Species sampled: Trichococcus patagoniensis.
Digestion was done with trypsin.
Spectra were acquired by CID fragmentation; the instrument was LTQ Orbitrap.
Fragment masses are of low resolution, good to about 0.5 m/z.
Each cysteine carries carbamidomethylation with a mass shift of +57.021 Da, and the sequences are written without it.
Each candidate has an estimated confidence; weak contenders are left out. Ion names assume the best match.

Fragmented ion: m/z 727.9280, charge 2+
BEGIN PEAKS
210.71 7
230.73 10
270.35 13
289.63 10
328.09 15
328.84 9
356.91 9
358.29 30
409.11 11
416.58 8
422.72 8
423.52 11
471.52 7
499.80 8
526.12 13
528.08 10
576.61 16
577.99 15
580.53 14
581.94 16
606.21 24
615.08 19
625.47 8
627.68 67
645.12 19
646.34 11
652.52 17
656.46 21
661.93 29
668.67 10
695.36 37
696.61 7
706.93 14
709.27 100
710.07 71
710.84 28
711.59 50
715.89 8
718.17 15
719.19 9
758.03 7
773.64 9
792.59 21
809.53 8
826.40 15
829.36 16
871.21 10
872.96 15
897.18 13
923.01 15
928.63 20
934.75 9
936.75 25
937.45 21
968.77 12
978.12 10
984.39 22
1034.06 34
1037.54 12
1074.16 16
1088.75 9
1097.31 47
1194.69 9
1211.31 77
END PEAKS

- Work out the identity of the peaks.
  826.40 y(7), 897.18 y(8) +A, 871.21 b(8), 984.39 b(9) +I, 1097.31 b(10) +L, 1211.31 b(11) +N

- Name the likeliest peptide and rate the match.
  * LLM(+15.99)LAAQNILNPK 99%

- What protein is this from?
  DNA-directed RNA polymerase subunit beta' (rpoC, A0A2T5IJC0), residues 471 to 483.